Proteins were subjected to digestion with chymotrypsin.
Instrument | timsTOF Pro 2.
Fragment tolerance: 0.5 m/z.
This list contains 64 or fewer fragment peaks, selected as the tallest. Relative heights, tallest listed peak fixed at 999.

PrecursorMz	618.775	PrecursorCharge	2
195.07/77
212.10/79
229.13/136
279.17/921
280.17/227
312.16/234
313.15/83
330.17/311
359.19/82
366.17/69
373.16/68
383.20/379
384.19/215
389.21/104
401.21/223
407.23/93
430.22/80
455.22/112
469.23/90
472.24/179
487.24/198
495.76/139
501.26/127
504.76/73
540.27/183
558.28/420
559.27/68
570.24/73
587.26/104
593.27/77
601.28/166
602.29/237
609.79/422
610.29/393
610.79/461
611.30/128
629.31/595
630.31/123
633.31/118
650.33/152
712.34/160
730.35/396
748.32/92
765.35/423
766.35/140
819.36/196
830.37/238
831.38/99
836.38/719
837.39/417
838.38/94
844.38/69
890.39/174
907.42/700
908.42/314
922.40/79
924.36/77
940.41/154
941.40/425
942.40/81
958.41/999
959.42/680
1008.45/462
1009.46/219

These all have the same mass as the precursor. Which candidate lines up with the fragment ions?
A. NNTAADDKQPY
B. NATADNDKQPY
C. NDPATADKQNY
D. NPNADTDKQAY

It is A, NNTAADDKQPY.

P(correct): 0.99
Labelled peaks:
y2: 279.17
y3: 407.23
y5: 650.33
y6: 765.35
y7: 836.38
y8: 907.42
y9: 1008.45
y9++: 504.76
b2: 229.13
b3: 330.17
b4: 401.21
b5: 472.24
b6: 587.26
b8: 830.37
b9: 958.41
y3-H2O: 389.21
y5-NH3: 633.31
y6-NH3: 748.32
y7-NH3: 819.36
y8-NH3: 890.39
b2-NH3: 212.10
b3-H2O: 312.16
b5-NH3: 455.22
b6-NH3: 570.24
b9-H2O: 940.41
b9-NH3: 941.40
a4: 373.16
b4-H2O or y6++: 383.20
p-H2O++: 609.79
y6 13C: 766.35
b8 13C: 831.38
y7 13C: 837.39
y8 13C: 908.42
b9-NH3 13C: 942.40
b9 13C: 959.42
y9 13C: 1009.46